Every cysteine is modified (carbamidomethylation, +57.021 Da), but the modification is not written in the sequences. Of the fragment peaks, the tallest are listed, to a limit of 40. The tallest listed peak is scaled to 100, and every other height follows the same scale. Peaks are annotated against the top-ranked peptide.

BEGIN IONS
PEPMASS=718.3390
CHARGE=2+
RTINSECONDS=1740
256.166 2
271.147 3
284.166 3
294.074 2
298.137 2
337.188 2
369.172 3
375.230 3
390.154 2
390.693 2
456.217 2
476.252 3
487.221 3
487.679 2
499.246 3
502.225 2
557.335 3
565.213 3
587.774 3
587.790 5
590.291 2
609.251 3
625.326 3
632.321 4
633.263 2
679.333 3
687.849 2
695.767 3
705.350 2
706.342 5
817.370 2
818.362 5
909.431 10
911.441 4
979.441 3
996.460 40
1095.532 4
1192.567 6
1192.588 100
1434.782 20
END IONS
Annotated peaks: y3 at 375.230; y11-H2O++ at 587.790; y12++ at 632.321; y6 at 705.350; y8 at 909.431; y9-NH3 at 979.441; y9 at 996.460; y10 at 1095.532; y11 at 1192.588
Suggested sequence: DGAPVSGFNSEDLK
Conf.: 99%
Competing matches: none close
Chemical formula: C61H94N16O24
Theoretical neutral mass: 1434.6627 Da
Error: +0.5 ppm
Bonds covered: 7 of 13
From protein: CycY, thiol:disulfide interchange protein, thioredoxin family (cycY, Q57FS3)

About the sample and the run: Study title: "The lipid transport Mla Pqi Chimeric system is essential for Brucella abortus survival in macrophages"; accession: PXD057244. The sample analysed here came from Brucella abortus. Sample details: material: cell lysate; extract: Strep-tag affinity pull-down of MpcA (MagStrep XT beads). Digestion protease: trypsin. Analysis was carried out on timsTOF Pro.